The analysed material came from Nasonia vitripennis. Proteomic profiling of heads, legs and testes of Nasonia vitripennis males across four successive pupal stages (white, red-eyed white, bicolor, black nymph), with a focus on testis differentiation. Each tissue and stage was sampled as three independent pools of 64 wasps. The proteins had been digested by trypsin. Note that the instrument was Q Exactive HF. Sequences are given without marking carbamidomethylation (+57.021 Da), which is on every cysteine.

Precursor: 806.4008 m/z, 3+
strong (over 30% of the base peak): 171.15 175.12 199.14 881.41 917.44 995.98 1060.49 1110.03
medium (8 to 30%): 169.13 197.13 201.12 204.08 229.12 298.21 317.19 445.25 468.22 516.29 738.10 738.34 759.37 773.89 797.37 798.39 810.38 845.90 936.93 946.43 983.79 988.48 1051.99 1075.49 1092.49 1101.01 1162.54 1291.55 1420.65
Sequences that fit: {"VVVETQAAAEKESSAGTNEAQAAR": 0.99}
Modified residues: none | Theoretical neutral mass: 2416.1830 Da | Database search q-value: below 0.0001 | Residues whose order the peaks leave open: T5-Q6, A9-E12, G16-T17, N18-E19
Peaks accounted for: 171.15 (a2) | 175.12 (y1) | 199.14 (b2) | 201.12 (internal-VE-CO) | 229.12 (internal-VE) | 298.21 (b3) | 317.19 (y3) | 445.25 (y4) | 516.29 (y5) | 759.37 (y7) | 810.38 (y16++) | 845.90 (y17++) | 881.41 (y18++) | 917.44 (y9) | 936.93 (y19-NH3++) | 988.48 (y10) | 995.98 (y20++) | 1051.99 (y21-NH3++) | 1060.49 (y21++) | 1101.01 (y22-H2O++) | 1110.03 (y22++) | 1162.54 (y12)